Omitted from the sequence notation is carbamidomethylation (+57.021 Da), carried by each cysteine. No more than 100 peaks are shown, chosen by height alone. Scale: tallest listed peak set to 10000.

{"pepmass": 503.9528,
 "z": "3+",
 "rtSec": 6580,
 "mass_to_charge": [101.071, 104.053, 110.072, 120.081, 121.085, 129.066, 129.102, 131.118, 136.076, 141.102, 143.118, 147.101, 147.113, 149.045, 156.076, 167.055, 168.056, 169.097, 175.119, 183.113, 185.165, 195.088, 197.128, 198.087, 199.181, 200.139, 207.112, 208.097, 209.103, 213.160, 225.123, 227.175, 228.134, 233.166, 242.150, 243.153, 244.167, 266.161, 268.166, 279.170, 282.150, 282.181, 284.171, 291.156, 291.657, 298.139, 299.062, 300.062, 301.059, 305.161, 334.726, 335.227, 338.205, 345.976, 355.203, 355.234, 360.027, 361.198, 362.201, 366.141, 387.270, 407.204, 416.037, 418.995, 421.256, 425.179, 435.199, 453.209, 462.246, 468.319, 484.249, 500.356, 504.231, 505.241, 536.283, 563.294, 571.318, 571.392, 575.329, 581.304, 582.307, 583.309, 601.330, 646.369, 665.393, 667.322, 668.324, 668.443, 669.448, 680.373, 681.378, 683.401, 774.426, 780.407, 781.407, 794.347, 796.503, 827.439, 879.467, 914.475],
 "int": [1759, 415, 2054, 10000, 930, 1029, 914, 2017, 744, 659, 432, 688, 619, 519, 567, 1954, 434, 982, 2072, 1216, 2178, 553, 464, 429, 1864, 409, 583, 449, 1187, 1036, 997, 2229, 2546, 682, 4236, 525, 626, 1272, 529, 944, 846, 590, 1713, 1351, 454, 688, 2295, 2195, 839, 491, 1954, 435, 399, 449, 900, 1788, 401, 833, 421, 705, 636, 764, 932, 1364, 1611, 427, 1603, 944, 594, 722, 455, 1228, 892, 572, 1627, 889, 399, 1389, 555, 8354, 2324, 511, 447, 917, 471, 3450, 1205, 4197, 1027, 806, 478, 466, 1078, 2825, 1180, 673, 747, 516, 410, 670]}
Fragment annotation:
- 147.113: y(1)
- 284.171: y(2)
- 484.249: y(4)
- 581.304: y(5)
- 291.156: y(5)++
- 680.373: y(6)
- 827.439: y(7)
- 914.475: y(8)
- 242.150: b(2)
- 355.234: b(3)
- 468.319: b(4)
- 683.401: b(6)
- 129.102: y(1)-H2O
- 266.161: y(2)-H2O
- 563.294: y(5)-H2O
- 282.150: y(5)-H2O++
- 225.123: b(2)-NH3
- 338.205: b(3)-NH3
- 665.393: b(6)-H2O
- 298.139: internal-PEA
- 435.199: internal-PEAH
- 101.071: Q immonium
- 110.072: H immonium
- 120.081: F immonium
- 121.085: F immonium isotope
- 243.153: b(2) isotope
- 291.657: y(5)++ isotope
- 582.307: y(5) isotope
- 583.309: y(5) 2nd isotope
- 681.378: y(6) isotope
Proposed sequence: LQLLQSFVPEAHK
Match confidence: 99%
Monoisotopic mass: 1508.8351 Da
Share of listed intensity explained: 39%
From protein: Calx-beta domain-containing protein (CHLRE_11g479600v5, A0A2K3D8M1)
Residues: 486-498
Organism: Chlamydomonas reinhardtii
Order not fixed by the main ion series: L1-Q2, E10-A11
Likely co-fragmented peptide: GAVLMDVFR [z=2] - b(2) 129.066, y(1) 175.119, b(3) 228.134, y(3) 421.256, y(4) 536.283, y(5) 667.322, y(6) 780.407

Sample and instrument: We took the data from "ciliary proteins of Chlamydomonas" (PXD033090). Sample origin: Chlamydomonas reinhardtii. The enzyme used for digestion was trypsin. The measurements used Q Exactive HF as the mass spectrometer and HCD for fragmentation.